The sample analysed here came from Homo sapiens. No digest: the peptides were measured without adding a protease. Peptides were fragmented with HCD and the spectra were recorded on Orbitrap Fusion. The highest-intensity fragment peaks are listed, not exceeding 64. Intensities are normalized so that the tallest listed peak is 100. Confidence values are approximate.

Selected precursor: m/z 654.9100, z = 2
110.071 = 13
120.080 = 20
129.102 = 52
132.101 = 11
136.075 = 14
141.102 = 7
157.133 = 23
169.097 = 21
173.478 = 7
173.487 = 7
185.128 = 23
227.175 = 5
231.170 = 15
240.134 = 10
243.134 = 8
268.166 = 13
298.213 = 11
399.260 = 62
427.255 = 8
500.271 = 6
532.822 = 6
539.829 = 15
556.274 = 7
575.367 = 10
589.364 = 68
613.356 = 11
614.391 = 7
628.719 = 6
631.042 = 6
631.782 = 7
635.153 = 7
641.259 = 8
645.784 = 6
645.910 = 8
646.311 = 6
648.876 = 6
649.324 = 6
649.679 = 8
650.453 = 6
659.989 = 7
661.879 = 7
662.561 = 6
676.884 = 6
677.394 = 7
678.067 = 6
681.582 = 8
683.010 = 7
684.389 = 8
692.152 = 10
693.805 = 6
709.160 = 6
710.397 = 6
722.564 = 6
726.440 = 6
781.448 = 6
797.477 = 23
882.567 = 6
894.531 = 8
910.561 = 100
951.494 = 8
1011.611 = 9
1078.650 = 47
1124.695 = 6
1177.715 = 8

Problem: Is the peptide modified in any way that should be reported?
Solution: No modifications to list.

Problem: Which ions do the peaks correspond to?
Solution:
132.101: y(1)
231.170: y(2)
399.260: y(4)
882.567: y(8)
1011.611: y(9)
1124.695: y(10)
185.128: b(2)
298.213: b(3)
427.255: b(4)
684.389: b(6)
797.477: b(7)
910.561: b(8)
1078.650: b(10)
539.829: b(10)^2
1177.715: b(11)
589.364: b(11)^2
157.133: a(2)
645.910: precursor-H2O^2
141.102: int(PA-CO)
169.097: int(PA)
227.175: int(LL)
243.134: int(LE)
268.166: int(PAV)
500.271: int(LEEK)

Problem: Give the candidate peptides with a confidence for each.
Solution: ALLEEKLLPAVL
Confidence: 99%

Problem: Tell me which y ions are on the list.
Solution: y1, y2, y4, y8, y9 and y10.

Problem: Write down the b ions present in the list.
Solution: b2, b3, b4, b6, b7, b8, b10 and b11.

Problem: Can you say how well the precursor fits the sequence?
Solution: The m/z should be 654.9105 in theory, so the error is -0.8 ppm.